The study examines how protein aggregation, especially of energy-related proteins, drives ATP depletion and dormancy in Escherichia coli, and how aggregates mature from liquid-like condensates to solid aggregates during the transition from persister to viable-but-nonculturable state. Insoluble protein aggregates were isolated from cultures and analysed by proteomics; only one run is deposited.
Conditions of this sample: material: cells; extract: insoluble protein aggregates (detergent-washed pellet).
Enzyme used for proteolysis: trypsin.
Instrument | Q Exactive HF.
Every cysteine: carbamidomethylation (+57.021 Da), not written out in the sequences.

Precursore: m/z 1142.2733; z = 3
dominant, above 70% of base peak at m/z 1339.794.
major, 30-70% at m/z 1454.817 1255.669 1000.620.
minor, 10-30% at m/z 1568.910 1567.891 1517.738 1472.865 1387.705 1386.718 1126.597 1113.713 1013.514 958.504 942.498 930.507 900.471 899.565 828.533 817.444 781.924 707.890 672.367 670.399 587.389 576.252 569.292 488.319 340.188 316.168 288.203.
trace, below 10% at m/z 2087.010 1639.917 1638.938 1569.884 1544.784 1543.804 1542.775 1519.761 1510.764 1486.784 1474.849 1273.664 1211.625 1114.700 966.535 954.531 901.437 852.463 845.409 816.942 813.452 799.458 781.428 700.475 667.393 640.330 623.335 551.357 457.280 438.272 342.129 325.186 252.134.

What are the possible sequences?
1. ALMMEPQVLLFDEPTAALDPEITAQIVSIIR - 0.99

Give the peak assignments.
[(1339.79, "y(12)"), (1454.82, "y(13)"), (1255.67, "b(11)-H2O"), (1000.62, "y(9)"), (670.40, "y(12) 2+"), (488.32, "y(4)"), (576.25, "b(5)"), (899.57, "y(8)"), (587.39, "y(5)"), (1013.51, "b(9)"), (569.29, "int. PTAALD"), (828.53, "y(7)"), (1126.60, "b(10)"), (1567.89, "y(14)"), (1517.74, "b(13)"), (316.17, "b(3)"), (340.19, "int. PEI"), (288.20, "y(2)"), (1638.94, "y(15)"), (700.48, "y(6)"), (1273.66, "b(11)"), (438.27, "int. PQVL"), (342.13, "int. DEP"), (325.19, "int. PQV"), (954.53, "y(18) 2+"), (640.33, "int. PEITAQ"), (551.36, "int. PQVLL")]

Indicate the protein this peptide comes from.
Arginine transport ATP-binding protein ArtP (artP, P0AAF8), residues 155 to 185.